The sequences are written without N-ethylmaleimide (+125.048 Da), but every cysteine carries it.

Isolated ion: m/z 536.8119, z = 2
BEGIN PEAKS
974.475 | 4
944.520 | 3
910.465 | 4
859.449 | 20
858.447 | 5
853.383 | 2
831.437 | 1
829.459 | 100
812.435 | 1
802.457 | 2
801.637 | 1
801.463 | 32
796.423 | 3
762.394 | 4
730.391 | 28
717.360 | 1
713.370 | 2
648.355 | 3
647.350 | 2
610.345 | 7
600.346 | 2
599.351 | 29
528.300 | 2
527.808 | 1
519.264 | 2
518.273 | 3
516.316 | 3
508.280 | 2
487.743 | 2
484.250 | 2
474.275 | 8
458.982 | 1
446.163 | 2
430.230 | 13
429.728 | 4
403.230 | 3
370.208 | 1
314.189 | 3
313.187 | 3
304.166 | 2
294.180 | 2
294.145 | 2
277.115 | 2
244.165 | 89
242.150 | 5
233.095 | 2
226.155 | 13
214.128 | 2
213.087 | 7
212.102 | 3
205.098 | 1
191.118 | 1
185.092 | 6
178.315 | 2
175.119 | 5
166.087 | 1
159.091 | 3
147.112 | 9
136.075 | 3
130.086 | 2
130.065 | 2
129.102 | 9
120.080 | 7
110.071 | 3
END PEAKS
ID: RTLIDMVPK
Conf.: 95%
Not ruled out: none
Mods: none
Monoisotopic mass: 1071.6111 Da
Matched intensity: 66%
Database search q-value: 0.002
Ions assigned:
m/z 129.102: y1-H2O
m/z 130.086: y1-NH3
m/z 147.112: y1
m/z 226.155: y2-H2O
m/z 244.165: y2
m/z 474.275: y4
m/z 527.808: parent-H2O++
m/z 528.300: parent-NH3++
m/z 599.351: b5
m/z 713.370: b6-NH3
m/z 730.391: b6
m/z 801.463: a7
m/z 812.435: b7-NH3
m/z 829.459: b7

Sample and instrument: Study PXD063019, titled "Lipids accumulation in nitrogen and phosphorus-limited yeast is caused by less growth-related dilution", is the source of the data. The study covers Yarrowia lipolytica and Rhodotorula toruloides. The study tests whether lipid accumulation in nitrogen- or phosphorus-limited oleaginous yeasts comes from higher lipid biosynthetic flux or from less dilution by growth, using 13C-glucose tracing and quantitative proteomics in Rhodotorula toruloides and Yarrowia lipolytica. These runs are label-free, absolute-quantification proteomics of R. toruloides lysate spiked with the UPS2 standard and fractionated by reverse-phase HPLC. Sample details: strain: IFO0880; material: cells; method: label-free data-dependent acquisition, Orbitrap Fusion Lumos. Protease: trypsin. Fragmentation mode: HCD.